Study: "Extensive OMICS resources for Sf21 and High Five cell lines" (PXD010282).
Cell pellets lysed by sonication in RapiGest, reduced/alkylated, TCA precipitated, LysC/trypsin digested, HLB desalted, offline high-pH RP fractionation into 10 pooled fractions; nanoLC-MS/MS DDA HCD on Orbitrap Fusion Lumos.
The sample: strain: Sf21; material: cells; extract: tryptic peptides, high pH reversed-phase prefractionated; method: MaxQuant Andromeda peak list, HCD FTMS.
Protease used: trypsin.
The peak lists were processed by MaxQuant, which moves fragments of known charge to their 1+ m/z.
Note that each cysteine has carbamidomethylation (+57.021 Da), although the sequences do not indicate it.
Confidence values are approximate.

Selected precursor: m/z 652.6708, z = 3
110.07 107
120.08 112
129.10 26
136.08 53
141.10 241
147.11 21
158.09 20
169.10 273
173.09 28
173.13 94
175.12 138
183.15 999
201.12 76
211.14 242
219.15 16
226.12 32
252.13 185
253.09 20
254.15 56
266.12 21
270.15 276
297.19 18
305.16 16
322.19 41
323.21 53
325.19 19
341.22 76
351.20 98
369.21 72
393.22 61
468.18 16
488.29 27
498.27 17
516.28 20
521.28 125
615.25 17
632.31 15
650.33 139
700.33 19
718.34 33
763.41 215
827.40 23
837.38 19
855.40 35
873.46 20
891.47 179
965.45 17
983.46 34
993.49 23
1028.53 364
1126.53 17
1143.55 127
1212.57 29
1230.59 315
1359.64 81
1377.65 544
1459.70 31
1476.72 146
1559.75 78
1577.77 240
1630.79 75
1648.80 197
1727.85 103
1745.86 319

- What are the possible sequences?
  PLPATVFSDHQLEQAFR (confident)

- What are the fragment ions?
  {"y1 +R": 175.12, "y2 +F": 322.19, "y3 +A": 393.22, "y4 +Q": 521.28, "y5 +E": 650.33, "y6 +L": 763.41, "y7 +Q": 891.47, "y8 +H": 1028.53, "y9 +D": 1143.55, "y10 +S": 1230.59, "y11 +F": 1377.65, "y12 +V": 1476.72, "y13 +T": 1577.77, "y14 +A": 1648.80, "y15 +P": 1745.86, "b2 +PL": 211.14, "y1-NH3": 158.09, "y2-NH3": 305.16, "y5-H2O": 632.31, "y7-H2O": 873.46, "y9-NH3": 1126.53, "y10-H2O": 1212.57, "y11-H2O": 1359.64, "y12-NH3": 1459.70, "y13-H2O": 1559.75, "y14-H2O": 1630.79, "y15-H2O": 1727.85, "a2": 183.15, "internal PA-CO": 141.10, "internal PA": 169.10, "internal AT": 173.09, "internal TV-CO": 173.13, "internal TV": 201.12, "internal PAT-H2O": 252.13, "internal DH": 253.09, "internal HQ": 266.12, "internal PAT": 270.15, "internal PATV": 369.21, "internal SDHQ": 468.18, "internal PATVF": 516.28, "imm H": 110.07, "imm F": 120.08}

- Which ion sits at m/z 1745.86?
  That peak, m/z 1745.86, is y15: the last 15 residues (PATVFSDHQLEQAFR), charge 1+.